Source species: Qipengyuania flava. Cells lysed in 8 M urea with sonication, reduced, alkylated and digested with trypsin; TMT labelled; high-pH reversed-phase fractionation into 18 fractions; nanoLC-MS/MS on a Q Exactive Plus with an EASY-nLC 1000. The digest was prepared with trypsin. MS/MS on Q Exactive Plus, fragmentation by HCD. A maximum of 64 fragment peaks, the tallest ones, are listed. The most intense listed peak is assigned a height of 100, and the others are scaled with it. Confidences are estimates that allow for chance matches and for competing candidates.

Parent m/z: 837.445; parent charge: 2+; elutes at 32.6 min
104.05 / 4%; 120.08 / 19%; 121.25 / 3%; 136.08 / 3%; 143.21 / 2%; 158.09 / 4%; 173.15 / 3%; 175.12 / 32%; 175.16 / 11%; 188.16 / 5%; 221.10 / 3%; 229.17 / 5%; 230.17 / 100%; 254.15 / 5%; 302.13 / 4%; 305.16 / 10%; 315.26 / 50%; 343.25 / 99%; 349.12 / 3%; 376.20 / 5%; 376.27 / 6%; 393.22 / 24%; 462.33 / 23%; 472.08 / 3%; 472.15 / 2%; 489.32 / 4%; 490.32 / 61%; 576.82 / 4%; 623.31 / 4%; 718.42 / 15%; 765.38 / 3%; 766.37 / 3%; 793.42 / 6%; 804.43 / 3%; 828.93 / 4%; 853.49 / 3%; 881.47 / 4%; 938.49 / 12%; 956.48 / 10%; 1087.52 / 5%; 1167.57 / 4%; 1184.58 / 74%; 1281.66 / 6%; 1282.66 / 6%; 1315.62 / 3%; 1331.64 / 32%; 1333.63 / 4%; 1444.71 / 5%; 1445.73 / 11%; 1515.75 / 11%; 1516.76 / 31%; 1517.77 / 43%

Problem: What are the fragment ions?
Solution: y_1+ (175.12), y_3+ (393.22), y_5+ (623.31), y_7+ (793.42), y_8+ (956.48), y_9+ (1087.52), y_10+ (1184.58), y_11+ (1331.64), b_1+ (343.25), b_2+ (490.32), b_4+ (718.42), b_5+ (881.47), b_6+ (938.49), b_9+ (1281.66), y_1-NH3+ (158.09), y_2-NH3+ (305.16), y_3-NH3+ (376.20), a_1+ (315.26), a_2+ (462.33), parent-NH3++ (828.93), int TEA (302.13), Imm-M (104.05), Imm-F (120.08), Imm-Y (136.08), tag ion (230.17), b_9+ isotope (1282.66)

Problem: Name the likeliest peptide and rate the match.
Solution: [TMT6plex]-LFPMYGLTEAFR
Chance of being right: 0.99

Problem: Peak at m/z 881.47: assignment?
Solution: The peak at m/z 881.47 is assigned to b_5+, which represents the first 5 residues (LFPMY), charge 1+.